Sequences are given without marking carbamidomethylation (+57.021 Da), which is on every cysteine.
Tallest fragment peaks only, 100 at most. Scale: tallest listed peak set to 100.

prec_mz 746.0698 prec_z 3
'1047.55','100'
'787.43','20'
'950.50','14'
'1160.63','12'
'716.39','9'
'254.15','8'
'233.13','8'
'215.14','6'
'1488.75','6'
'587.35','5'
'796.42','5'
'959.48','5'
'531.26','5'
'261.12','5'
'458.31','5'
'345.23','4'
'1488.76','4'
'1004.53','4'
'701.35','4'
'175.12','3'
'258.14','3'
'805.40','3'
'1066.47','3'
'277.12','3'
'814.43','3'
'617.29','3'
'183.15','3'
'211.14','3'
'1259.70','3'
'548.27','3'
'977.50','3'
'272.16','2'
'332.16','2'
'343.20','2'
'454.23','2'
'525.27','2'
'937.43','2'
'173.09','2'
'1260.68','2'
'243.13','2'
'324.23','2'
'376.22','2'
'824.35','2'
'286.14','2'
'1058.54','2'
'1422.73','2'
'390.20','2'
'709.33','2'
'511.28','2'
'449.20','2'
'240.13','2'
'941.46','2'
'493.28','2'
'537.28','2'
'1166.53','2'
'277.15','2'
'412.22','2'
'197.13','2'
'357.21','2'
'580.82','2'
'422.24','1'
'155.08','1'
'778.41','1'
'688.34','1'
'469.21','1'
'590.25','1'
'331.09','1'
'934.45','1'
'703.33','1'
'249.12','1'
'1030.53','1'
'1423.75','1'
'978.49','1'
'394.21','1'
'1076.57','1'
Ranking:
#1 ATVASVGDLYVLPYAEELGLR (0.99)
PTMs: none
Calculated mass: 2235.1787 Da
Intensity explained: 78%
Bonds covered: 15 of 20
Protein: Cytochrome b-c1 complex subunit 2, mitochondrial (BJF96_g4910, A0A2J8D2Q4)
Location: 437-457
Species: Verticillium dahliae
Peak labels: 1047.55: y9; 787.43: y7; 950.50: y8; 1160.63: y10; 716.39: y6; 254.15: b3-18; 233.13: PY-28 internal; 215.14: EL-28 internal; 587.35: y5; 796.42: b9-18; 959.48: b10-18; 261.12: PY internal; 458.31: y4; 345.23: y3; 701.35: b8; 175.12: y1; 258.14: VAS internal; 814.43: b9; 183.15: LP-28 internal; 211.14: LP internal; 1259.70: y11; 977.50: b10; 272.16: b3; 332.16: PYA internal; 343.20: b4; 173.09: b2; 243.13: EL internal; 376.22: LYV internal; 286.14: GDL internal; 511.28: b6-18; 449.20: GDLY internal; 240.13: VAS-18 internal; 277.15: LY internal; 412.22: b5-18; 357.21: VASV internal; 580.82: y10(2+); 155.08: b2-18; 590.25: PYAEE internal; 703.33: PYAEEL internal; 1030.53: y9-17; 1076.57: b11

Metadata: The analysed material came from Verticillium dahliae JR2. Sample details: strain: JR2; material: mycelium; medium: simulated xylem medium; time: 2 days; extract: GFP pull-down eluate. Cleaved with trypsin. Instrument = Q Exactive HF. The peak lists were processed by MaxQuant, which moves fragments of known charge to their 1+ m/z.